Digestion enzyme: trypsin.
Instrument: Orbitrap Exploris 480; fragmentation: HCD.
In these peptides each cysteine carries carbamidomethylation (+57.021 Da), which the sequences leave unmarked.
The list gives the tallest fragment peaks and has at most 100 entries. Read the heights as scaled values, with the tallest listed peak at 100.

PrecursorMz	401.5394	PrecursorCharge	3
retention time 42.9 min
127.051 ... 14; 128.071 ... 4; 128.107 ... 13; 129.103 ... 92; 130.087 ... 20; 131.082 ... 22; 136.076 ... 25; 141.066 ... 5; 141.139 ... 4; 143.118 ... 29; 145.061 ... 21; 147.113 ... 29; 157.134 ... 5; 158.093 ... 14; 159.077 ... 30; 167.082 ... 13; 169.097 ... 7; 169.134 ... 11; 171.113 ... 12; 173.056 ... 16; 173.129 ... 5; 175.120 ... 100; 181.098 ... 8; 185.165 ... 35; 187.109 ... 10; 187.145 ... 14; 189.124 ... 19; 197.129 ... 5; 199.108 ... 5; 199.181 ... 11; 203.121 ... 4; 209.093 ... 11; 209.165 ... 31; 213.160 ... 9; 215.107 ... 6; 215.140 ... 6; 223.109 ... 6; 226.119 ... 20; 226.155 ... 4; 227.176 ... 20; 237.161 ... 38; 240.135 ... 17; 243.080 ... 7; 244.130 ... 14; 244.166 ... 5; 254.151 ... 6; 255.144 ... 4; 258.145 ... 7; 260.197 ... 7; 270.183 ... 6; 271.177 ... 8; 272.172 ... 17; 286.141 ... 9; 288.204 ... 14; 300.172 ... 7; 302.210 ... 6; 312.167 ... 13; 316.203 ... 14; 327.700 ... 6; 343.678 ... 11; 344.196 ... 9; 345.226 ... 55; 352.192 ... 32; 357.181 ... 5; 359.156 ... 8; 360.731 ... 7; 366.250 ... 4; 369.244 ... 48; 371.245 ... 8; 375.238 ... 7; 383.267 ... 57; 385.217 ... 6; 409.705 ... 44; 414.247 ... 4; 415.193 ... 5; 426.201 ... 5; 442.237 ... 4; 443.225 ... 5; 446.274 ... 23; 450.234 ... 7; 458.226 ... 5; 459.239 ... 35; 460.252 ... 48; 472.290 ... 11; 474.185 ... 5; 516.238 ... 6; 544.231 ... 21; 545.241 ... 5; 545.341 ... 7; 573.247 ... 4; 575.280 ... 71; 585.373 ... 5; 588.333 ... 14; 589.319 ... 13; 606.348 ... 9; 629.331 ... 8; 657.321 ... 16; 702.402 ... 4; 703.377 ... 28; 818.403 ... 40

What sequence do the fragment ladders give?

Charge 3+ and m/z 401.5394 put the neutral mass of the precursor at 1201.596 Da.

y ladder, starting at 19.018 for water plus a proton, read from the C-terminus:
y1 175.120: +156.102 = R
y2 288.204: +113.084 = L/I
y3 345.226: +57.022 = G
y4 460.252: +115.026 = a gap consistent with D
y5 575.280: +115.028 = D
y6 703.377: +128.097 = K
y7 818.403: +115.026 = D
Last y ion to whole peptide (MH+): 384.20 = a gap of unknown composition

b ladder from the N-terminus, baseline proton = 1.007:
b2 173.056: +172.049 = a gap that could be D + G
b3 286.141: +113.085 = L/I

Across the two ladders, b 286.141 to the complement of y 818.403: 99.07 = V

Putting the steps together: [gap 172.049]LVDKD[gap 115.026]GLR. This is not a full sequence. L is written for L/I.

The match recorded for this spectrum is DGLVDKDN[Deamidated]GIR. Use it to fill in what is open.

172.049 Da is DG, whose residues add up to 172.048.
115.026 Da is N[Deamidated], whose residues add up to 115.027.
The whole peptide comes to 1201.594 Da, against 1201.596 measured.

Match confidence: 0.99
Assignments:
| m/z | ion |
|---|---|
| 145.061 | a2 |
| 158.093 | y1-NH3 |
| 173.056 | b2 |
| 175.120 | y1 |
| 258.145 | a3 |
| 270.183 | internal-GLV |
| 271.177 | y2-NH3 |
| 286.141 | b3 |
| 288.204 | y2 |
| 343.678 | y6-NH3^2 |
| 345.226 | y3 |
| 352.192 | y6^2 |
| 359.156 | internal-DKD |
| 409.705 | y7^2 |
| 443.225 | y4-NH3 |
| 450.234 | y8-H2O^2 |
| 458.226 | internal-VDKD |
| 459.239 | y8^2 |
| 460.252 | y4 |
| 474.185 | internal-DKDN[Deamidated] |
| 575.280 | y5 |
| 703.377 | y6 |
| 818.403 | y7 |